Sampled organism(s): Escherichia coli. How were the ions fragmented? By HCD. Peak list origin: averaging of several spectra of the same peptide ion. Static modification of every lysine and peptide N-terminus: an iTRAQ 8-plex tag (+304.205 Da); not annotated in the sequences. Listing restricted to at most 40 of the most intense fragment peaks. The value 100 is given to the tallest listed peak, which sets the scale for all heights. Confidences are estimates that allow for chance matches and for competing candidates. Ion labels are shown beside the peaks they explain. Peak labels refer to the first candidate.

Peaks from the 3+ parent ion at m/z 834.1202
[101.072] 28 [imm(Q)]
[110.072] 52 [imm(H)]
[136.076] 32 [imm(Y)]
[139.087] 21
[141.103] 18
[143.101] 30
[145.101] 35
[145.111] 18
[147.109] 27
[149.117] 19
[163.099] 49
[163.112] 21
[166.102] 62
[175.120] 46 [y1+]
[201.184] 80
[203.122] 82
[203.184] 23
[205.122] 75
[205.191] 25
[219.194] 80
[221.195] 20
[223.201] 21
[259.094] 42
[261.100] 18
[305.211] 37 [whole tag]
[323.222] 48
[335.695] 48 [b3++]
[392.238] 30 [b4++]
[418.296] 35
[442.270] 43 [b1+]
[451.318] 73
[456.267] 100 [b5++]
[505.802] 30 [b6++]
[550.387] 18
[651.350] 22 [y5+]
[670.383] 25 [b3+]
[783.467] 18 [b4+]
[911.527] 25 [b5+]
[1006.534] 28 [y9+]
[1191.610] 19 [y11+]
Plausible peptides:
1) HVEIQVLADGQGNAIYLAER	0.90
Calculated monoisotopic mass: 2499.3388 Da
Explained intensity: 38%
Bonds covered: 9 of 19
Source protein: Biotin carboxylase (accC, P24182)
Residues: 209-228